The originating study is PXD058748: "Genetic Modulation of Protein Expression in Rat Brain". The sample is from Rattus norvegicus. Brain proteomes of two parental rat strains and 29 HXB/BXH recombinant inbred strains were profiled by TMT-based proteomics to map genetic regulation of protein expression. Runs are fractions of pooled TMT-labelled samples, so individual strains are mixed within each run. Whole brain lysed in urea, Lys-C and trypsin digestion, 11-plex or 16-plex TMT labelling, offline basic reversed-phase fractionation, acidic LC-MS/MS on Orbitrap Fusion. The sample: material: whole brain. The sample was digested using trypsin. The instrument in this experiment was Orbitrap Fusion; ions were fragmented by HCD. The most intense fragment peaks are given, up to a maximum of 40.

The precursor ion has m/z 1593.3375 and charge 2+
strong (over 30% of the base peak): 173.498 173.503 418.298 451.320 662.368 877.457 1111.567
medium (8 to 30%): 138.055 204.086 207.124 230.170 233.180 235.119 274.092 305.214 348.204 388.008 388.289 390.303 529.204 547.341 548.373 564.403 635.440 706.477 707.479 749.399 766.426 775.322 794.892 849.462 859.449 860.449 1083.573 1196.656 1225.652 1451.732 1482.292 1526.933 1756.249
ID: (+304.21)-IEDSQPHIPLIDDTDLEEDAALK(+304.21) (good, 90%)
Modified residues: a TMTpro tag on the N-terminus and a TMTpro tag on K23; Calculated mass: 3184.6636 Da; Precursor error: -1.0 ppm; Bonds covered: 10 of 22; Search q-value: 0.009; Protein: Plasma membrane calcium-transporting ATPase 2 (Atp2b2, P11506)
Annotated peaks: {"207.124": "PH-CO internal", "235.119": "PH internal", "305.214": "intact tag", "348.204": "PHI internal", "390.303": "a1", "418.298": "b1", "451.320": "y1", "547.341": "b2", "564.403": "y2", "635.440": "y3", "662.368": "b3", "706.477": "y4", "749.399": "b4", "849.462": "a5", "859.449": "b5-H2O", "877.457": "b5", "1083.573": "a7", "1111.567": "b7"}